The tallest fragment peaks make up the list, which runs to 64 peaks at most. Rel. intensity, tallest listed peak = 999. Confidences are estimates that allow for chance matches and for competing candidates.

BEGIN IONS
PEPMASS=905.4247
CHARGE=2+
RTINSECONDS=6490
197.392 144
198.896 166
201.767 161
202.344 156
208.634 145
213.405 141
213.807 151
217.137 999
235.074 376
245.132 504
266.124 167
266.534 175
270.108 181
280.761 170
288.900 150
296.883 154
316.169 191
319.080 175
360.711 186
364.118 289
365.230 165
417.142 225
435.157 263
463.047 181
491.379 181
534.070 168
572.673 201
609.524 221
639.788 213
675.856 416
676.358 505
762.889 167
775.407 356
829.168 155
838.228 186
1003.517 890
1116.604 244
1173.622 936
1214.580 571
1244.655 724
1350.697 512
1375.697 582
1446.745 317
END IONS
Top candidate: M[+15.9949]SEAMAGLVETSNNLAR - 0.99
Chemical formula: C72H124N22O28S2
Calculated mass: 1808.8397 Da
Precursor mass error: -2.7 ppm
Bonds covered: 8 of 16
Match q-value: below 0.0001
Protein match: Cytosol non-specific dipeptidase (pepD, Q8KDJ2)
Residues: 335-351
Explained peaks:
775.407,y7+
1003.517,y9+
1116.604,y10+
1173.622,y11+
1244.655,y12+
1375.697,y13+
1446.745,y14+
235.074,b2+
364.118,b3+
435.157,b4+
417.142,b4-H2O+

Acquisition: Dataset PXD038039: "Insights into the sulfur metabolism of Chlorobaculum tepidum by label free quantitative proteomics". Sample from Chlorobaculum tepidum TLS. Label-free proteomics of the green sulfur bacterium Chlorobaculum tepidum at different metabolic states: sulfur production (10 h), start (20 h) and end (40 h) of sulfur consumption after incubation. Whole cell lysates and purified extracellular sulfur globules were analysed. Conditions of this sample: material: whole cell lysate; time: 40 hours post incubation. Protease for the digest: trypsin. Peptide fragmentation: HCD.